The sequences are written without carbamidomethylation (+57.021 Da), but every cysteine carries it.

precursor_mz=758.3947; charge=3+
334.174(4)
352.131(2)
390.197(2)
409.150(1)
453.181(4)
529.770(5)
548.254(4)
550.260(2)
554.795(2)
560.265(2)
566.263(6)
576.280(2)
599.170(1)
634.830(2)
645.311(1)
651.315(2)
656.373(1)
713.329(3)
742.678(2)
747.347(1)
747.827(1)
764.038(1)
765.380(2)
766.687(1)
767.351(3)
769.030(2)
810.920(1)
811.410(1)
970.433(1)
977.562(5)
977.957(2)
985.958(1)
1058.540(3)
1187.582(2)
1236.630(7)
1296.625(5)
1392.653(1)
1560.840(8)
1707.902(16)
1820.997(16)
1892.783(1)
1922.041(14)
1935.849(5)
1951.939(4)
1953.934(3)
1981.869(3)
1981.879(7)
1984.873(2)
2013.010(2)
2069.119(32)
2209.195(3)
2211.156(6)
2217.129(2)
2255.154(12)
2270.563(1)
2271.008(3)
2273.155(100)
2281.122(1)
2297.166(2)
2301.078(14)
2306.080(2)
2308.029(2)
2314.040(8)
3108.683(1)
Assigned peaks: 977.562: y9, 1560.840: y14, 1707.902: y15 +F, 1820.997: y16 +L, 1922.041: y17 +T, 2069.119: y18 +F, 352.131: b3 +GM[Oxidation]F, 453.181: b4 +T, 566.263: b5 +L, 713.329: b6 +F, 1296.625: b11, 548.254: b5-H2O, 2273.155: precursor
Best hit: GM[Oxidation]FTLFSYHPVPTEPLPVPK, probability 90%
Modifications: oxidation on M2 | Molecular formula: C109H161N23O28S | Intensity explained: 60% | Bonds covered: 6 of 19 | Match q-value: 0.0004 | Species: Mus musculus | Observed mass: 2272.162 Da | Stretches of unproven order: G1-M2, S7-V11, P12-K20

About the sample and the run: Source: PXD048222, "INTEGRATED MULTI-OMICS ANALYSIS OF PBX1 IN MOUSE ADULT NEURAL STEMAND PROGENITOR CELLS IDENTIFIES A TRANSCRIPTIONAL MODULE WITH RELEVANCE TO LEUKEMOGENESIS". Organism of origin: Mus musculus. Proteins lysed in SDS/urea, reduced with TCEP, alkylated with iodoacetamide, digested on S-Trap micro columns with trypsin/Lys-C, desalted on C18 SPE; LC-MS/MS on timsTOF Pro 2; replicate 1 in one batch, replicates 2-3 in a second batch. enzyme=trypsin. Instrument for these spectra: timsTOF Pro 2. Peaks come from MaxQuant's processed lists, in which most multiply charged fragments are given as 1+.